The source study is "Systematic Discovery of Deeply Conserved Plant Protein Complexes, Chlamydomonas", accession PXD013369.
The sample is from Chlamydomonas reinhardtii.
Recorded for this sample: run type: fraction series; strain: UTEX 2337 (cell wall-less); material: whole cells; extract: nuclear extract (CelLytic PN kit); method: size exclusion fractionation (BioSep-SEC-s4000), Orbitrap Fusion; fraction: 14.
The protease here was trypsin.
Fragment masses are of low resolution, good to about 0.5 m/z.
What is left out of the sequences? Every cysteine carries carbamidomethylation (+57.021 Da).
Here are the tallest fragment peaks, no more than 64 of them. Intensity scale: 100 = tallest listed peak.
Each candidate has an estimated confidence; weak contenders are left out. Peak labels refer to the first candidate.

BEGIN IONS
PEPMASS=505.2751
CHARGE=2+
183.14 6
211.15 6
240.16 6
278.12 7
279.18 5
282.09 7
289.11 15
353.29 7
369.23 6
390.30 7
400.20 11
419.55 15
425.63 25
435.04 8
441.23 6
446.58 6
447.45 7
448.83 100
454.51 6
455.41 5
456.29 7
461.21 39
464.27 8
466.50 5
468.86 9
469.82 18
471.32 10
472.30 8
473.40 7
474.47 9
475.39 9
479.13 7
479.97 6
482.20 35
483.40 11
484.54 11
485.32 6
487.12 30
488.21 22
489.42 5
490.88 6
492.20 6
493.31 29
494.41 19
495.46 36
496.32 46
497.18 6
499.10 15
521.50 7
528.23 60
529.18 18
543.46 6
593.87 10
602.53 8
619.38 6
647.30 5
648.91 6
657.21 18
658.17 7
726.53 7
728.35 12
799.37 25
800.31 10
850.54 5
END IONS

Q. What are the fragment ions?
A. 183.14 -> a2; 211.15 -> b2; 282.09 -> b3; 353.29 -> b4; 400.20 -> y8^2; 448.83 -> y9^2; 464.27 -> b5-H2O; 482.20 -> b5; 496.32 -> p-H2O^2; 528.23 -> y5; 529.18 -> y5 13C; 657.21 -> y6; 658.17 -> y6 13C; 728.35 -> y7; 799.37 -> y8; 800.31 -> y8 13C

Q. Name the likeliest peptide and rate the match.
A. LPAAEPGQAR (99%)

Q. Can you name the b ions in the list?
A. b2, b3, b4 and b5.

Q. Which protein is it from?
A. DNA 3'-5' helicase (CHLRE_07g314400v5, A0A2K3DIJ9), residues 377 to 386.